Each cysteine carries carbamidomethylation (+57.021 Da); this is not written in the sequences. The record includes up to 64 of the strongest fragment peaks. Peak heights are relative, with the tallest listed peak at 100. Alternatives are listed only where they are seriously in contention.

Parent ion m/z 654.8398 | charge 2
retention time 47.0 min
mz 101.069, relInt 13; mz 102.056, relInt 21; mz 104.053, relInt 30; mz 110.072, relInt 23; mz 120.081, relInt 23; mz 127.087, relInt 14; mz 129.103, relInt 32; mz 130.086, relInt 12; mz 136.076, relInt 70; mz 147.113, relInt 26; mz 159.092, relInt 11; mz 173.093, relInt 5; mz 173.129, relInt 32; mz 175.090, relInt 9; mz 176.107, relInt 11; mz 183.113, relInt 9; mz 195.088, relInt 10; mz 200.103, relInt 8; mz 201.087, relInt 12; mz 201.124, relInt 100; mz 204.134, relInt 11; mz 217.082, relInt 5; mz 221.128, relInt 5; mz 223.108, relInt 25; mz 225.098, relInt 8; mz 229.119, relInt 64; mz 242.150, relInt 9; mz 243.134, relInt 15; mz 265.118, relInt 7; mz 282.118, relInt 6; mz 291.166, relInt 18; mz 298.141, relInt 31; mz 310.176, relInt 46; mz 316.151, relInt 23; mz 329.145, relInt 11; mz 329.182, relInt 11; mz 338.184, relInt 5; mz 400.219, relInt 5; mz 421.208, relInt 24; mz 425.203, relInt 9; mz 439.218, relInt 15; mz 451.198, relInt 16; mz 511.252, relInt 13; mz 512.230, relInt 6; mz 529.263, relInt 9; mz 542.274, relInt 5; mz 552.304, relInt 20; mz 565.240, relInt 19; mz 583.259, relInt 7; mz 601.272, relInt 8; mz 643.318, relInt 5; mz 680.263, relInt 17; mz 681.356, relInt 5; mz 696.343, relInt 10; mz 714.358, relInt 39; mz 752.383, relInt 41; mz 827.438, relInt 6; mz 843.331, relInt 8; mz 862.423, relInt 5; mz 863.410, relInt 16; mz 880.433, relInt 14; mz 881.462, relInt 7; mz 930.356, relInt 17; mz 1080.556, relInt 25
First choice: VESLQAELEYK, probability 99%
Modified residues: none
Formula: C58H93N13O21
Calculated mass: 1307.6609 Da
Precursor error: +3.2 ppm
Backbone bonds with an ion: 8 of 10
Residues the ladder does not order: V1-E2, A6-E7
Fragment ions: 101.07 immonium Q | 102.06 immonium E | 129.10 y1-H2O+ | 130.09 y1-NH3+ | 136.08 immonium Y | 147.11 y1+ | 173.09 internal-AE-CO | 200.10 internal-QA | 201.09 internal-AE | 201.12 a2+ | 217.08 internal-ES | 229.12 b2+ | 242.15 internal-LQ | 243.13 internal-EL | 298.14 b3-H2O+ | 310.18 y2+ | 316.15 b3+ | 329.15 internal-QAE | 329.18 internal-SLQ | 400.22 internal-SLQA | 421.21 y3-H2O+ | 439.22 y3+ | 552.30 y4+ | 752.38 y6+ | 862.42 y7-H2O+ | 863.41 y7-NH3+ | 880.43 y7+ | 1080.56 y9+
Apparently also in the isolation window: ISHGFTAIAMSYDNCSGK (3+), giving 204.13 y2+ | 291.17 y3+ | 338.18 b3+ | 451.20 y4+ | 542.27 b5+ | 565.24 y5+ | 643.32 b6+ | 680.26 y6+ | 714.36 b7+ | 827.44 b8+ | 843.33 y7+

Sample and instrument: Sample details: material: cell pellet. Proteins were cut into peptides with trypsin. What were the spectra measured on? Q Exactive.